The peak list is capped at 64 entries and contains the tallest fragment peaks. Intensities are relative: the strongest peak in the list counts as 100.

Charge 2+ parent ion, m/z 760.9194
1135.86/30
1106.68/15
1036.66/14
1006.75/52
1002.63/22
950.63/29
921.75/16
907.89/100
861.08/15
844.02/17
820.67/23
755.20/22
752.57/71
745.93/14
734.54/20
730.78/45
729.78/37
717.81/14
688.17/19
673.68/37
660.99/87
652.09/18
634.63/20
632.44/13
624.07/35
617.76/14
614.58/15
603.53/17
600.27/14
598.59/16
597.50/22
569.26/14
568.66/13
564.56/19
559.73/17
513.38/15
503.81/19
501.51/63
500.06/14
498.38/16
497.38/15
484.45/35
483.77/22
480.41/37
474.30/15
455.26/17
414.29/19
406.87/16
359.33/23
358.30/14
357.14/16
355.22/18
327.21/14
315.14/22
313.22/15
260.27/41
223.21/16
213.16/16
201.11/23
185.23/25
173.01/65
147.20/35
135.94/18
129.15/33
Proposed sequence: SLGQEVSFGDKILK (prob. 99%)
PTMs: none; Chemical formula: C68H113N17O22; Calculated mass: 1519.8246 Da; Intensity explained: 41%; Bond coverage: 11 of 13; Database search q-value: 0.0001
Ion assignments: 147.20 y1 | 260.27 y2 | 501.51 y4 | 673.68 y6 | 820.67 y7 | 907.89 y8 | 1006.75 y9 | 1135.86 y10 | 568.66 y10²⁺ | 632.44 y11²⁺ | 660.99 y12²⁺ | 717.81 y13²⁺ | 201.11 b2 | 614.58 b6 | 688.17 b13²⁺ | 129.15 y1-H2O | 497.38 b5-H2O | 498.38 b5-NH3 | 597.50 b6-NH3 | 1002.63 b10-H2O

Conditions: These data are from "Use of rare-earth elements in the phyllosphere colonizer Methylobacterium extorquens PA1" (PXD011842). Organism: Methylorubrum extorquens PA1. Protease: trypsin. The spectra come from Orbitrap Fusion, and fragmentation was by HCD. Expect fragment mass errors of up to 0.5 m/z.